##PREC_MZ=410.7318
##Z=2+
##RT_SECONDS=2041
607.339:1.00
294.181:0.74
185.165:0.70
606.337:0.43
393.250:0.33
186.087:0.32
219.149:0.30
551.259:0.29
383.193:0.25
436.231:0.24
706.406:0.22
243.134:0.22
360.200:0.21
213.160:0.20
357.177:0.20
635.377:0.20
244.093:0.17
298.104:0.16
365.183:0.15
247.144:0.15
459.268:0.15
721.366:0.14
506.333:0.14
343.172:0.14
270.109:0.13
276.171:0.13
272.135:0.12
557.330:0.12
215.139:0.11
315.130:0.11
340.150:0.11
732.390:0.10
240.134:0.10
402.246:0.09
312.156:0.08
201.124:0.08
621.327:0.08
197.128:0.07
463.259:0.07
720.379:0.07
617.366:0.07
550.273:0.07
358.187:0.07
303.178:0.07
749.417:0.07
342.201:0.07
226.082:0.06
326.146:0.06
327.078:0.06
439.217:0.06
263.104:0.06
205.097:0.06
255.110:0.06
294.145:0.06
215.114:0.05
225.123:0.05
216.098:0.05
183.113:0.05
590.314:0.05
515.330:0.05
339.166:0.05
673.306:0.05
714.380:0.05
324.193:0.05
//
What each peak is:
186.09  b2
276.17  y2-H2O
294.18  y2
298.10  b3-NH3
315.13  b3
324.19  internal ELV-H2O
339.17  internal NEL-H2O
342.20  internal ELV
357.18  internal NEL
393.25  y3
506.33  y4
617.37  y5-H2O
635.38  y5
732.39  y6-NH3
749.42  y6
Proposed peptide: ANELVFK
Reliability: 99%
Close rivals: n/a
Order taken from the database: F6-K7

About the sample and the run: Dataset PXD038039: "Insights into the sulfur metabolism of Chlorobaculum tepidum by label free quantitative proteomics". Source species: Chlorobaculum tepidum TLS. Sample details: material: extracellular sulfur globules; time: 20 hours post incubation. The digesting enzyme was trypsin. Fragment ions were generated by HCD.